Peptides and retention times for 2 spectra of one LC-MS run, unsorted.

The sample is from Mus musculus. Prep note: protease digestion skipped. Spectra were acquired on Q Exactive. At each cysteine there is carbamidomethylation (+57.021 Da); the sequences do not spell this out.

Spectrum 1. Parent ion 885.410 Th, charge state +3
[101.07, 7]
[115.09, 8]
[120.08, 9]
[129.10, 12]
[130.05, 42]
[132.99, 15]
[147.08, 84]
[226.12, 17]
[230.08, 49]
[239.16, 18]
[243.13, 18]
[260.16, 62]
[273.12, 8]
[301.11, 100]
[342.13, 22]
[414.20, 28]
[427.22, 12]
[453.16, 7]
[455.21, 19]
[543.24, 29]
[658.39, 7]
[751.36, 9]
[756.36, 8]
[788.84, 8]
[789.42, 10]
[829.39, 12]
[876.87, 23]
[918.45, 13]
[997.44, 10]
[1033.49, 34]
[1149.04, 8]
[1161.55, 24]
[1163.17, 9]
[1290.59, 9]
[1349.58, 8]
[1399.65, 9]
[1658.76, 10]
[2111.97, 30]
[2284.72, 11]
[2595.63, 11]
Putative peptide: NDALEPEDLPQAAEQDEMRLELQ (confident)
Labelled peaks:
[101.07, 7] imm. Q
[115.09, 8] n/a
[120.08, 9] n/a
[129.10, 12] n/a
[130.05, 42] y1-NH3+
[132.99, 15] n/a
[147.08, 84] y1+
[226.12, 17] internal PQ
[230.08, 49] b2+
[239.16, 18] n/a
[243.13, 18] y2-NH3+
[260.16, 62] y2+
[273.12, 8] a3+
[301.11, 100] b3+
[342.13, 22] internal PED
[414.20, 28] b4+
[427.22, 12] n/a
[453.16, 7] n/a
[455.21, 19] internal PEDL
[543.24, 29] b5+
[658.39, 7] y5+
[751.36, 9] n/a
[756.36, 8] n/a
[788.84, 8] n/a
[789.42, 10] y6+
[829.39, 12] y14++
[876.87, 23] n/a
[918.45, 13] n/a
[997.44, 10] b9+
[1033.49, 34] y8+
[1149.04, 8] n/a
[1161.55, 24] y9+
[1163.17, 9] n/a
[1290.59, 9] y10+
[1349.58, 8] n/a
[1399.65, 9] n/a
[1658.76, 10] n/a
[2111.97, 30] y18+
[2284.72, 11] n/a
[2595.63, 11] n/a
Recorded at 95.1 min

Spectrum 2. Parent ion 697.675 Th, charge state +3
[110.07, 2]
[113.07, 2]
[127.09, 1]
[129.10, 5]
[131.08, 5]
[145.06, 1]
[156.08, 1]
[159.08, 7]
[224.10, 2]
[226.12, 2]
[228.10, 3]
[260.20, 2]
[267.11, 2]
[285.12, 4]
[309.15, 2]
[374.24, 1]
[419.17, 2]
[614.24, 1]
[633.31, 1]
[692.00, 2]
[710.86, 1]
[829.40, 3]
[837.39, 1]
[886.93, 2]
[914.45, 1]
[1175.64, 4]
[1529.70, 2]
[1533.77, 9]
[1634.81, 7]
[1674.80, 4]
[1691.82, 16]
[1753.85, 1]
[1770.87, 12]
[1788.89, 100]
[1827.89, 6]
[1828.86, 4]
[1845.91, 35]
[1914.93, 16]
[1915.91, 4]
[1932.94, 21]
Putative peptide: ASSGPGTNEDLEQRQFNKL (confident)
Labelled peaks:
[110.07, 2] n/a
[113.07, 2] n/a
[127.09, 1] n/a
[129.10, 5] n/a
[131.08, 5] a2+
[145.06, 1] internal SG
[156.08, 1] n/a
[159.08, 7] b2+
[224.10, 2] n/a
[226.12, 2] n/a
[228.10, 3] b3-H2O+
[260.20, 2] y2+
[267.11, 2] n/a
[285.12, 4] b4-H2O+
[309.15, 2] n/a
[374.24, 1] y3+
[419.17, 2] n/a
[614.24, 1] internal PGTNED
[633.31, 1] n/a
[692.00, 2] precursor-NH3+++
[710.86, 1] n/a
[829.40, 3] n/a
[837.39, 1] n/a
[886.93, 2] n/a
[914.45, 1] y16-H2O++
[1175.64, 4] n/a
[1529.70, 2] n/a
[1533.77, 9] y12+
[1634.81, 7] y13+
[1674.80, 4] y14-NH3+
[1691.82, 16] y14+
[1753.85, 1] n/a
[1770.87, 12] y15-H2O+
[1788.89, 100] y15+
[1827.89, 6] y16-H2O+
[1828.86, 4] n/a
[1845.91, 35] y16+
[1914.93, 16] y17-H2O+
[1915.91, 4] y17-NH3+
[1932.94, 21] y17+
Recorded at 54.5 min